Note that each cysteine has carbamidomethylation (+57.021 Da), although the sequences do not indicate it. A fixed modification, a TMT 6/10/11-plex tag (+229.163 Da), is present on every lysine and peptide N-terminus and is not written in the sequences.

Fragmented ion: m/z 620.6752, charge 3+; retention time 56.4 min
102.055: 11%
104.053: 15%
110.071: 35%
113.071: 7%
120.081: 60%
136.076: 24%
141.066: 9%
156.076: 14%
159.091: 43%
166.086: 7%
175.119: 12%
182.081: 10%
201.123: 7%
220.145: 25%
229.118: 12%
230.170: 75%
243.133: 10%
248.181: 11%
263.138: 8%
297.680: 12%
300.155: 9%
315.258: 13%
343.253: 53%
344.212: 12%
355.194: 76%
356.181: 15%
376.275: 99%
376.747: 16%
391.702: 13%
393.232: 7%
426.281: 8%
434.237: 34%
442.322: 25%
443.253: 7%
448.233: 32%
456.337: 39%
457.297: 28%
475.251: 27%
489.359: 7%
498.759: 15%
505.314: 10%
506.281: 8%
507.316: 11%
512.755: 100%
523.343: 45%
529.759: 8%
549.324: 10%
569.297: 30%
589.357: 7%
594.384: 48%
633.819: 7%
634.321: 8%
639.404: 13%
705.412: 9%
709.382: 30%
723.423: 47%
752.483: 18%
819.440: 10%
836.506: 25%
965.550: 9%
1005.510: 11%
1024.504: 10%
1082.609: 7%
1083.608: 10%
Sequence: NIHDWELEAFK - 99%
Modifications: only the fixed ones
Formula: C81[13C]8H132N18[15N]2O23
Mass error: +2.9 ppm
Intensity explained: 60%
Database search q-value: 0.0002
Precursor neutral mass: 1859.004 Da
Stretches of unproven order: none
Peak identities:
y1	376.275
y2	523.343
y3	594.384
y4	723.423
y5	836.506
y6	965.550
b1	344.212
b2	457.297
b3^2	297.680
b4	709.382
b4^2	355.194
b5^2	448.233
b6	1024.504
b6^2	512.755
b7^2	569.297
b8^2	633.819
y4-H2O	705.412
internal EL	243.133
imm(E)	102.055
imm(H)	110.071
imm(F)	120.081
imm(W)	159.091
cleaved tag	230.170
b8^2 13C	634.321

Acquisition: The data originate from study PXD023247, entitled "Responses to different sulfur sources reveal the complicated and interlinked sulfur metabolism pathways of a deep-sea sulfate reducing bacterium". The sample was sourced from Oceanidesulfovibrio marinus. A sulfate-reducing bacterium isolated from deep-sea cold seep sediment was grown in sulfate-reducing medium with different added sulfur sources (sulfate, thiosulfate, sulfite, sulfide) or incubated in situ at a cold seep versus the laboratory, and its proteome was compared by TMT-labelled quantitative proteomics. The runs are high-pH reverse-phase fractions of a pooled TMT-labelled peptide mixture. Experimental condition: run type: fraction series; strain: CS1; material: cells. Digestion was done with trypsin. The instrument in this experiment was Q Exactive Plus; ions were fragmented by HCD.